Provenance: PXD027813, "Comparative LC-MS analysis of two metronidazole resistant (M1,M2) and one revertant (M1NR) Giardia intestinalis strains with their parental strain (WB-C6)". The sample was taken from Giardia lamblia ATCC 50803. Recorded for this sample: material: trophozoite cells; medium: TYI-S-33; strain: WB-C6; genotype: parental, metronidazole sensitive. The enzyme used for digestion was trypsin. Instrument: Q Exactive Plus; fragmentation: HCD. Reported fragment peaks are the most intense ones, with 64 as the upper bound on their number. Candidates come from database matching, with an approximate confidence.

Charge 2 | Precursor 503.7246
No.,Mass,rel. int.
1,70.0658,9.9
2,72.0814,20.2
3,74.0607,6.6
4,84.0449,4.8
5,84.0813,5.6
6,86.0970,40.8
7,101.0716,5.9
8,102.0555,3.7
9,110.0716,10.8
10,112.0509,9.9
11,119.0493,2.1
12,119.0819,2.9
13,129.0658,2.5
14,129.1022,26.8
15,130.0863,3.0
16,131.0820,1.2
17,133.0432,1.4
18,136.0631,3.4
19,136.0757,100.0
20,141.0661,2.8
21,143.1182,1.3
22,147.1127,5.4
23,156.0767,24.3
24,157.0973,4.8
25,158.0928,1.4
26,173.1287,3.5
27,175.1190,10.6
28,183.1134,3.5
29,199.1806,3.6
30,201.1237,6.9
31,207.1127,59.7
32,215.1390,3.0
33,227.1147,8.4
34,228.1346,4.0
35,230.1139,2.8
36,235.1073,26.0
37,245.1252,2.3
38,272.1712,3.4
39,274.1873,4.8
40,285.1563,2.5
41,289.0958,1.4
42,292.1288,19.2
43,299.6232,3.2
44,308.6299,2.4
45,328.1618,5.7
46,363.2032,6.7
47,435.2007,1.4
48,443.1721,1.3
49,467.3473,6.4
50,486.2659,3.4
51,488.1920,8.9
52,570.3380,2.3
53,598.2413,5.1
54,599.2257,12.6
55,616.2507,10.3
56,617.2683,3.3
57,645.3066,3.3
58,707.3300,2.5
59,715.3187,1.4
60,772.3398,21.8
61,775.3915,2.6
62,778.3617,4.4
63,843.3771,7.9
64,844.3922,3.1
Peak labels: 156.0767 (y1+ +H), 227.1147 (y2+ +A), 328.1618 (y3+ +T), 488.1920 (y4+ +C[Carbamidomethyl]), 616.2507 (y5+ +Q), 308.6299 (y5++), 715.3187 (y6+ +V), 772.3398 (y7+ +G), 843.3771 (y8+ +A), 235.1073 (b2+ +YA), 292.1288 (b3+ +G), 598.2413 (y5-H2O+), 599.2257 (y5-NH3+), 299.6232 (y5-H2O++), 207.1127 (a2+), 129.0658 (int(AG)), 129.1022 (int(GV-CO)), 157.0973 (int(GV)), 228.1346 (int(VQ)), 285.1563 (int(GVQ)), 289.0958 (int(QC[Carbamidomethyl])), 72.0814 (imm(V)), 74.0607 (imm(T)), 84.0449 (imm(Q-NH3)), 101.0716 (imm(Q)), 110.0716 (imm(H)), 133.0432 (imm(C(cam))), 136.0757 (imm(Y))
Matches:
#1 YAGVQC[Carbamidomethyl]TAH: 99%
Modified residues: carbamidomethylation on C6; Molecular formula: C42H63N13O14S; Theoretical neutral mass: 1005.4338 Da; Precursor error: +0.8 ppm; Share of listed intensity explained: 70%; Cleavages seen: 8 of 8; Protein match: Large ribosomal subunit protein uL4 (GL50803_0017547, A8B7H8); Protein positions: 53-61; Measured neutral mass: 1005.435 Da; Residues whose order the peaks leave open: none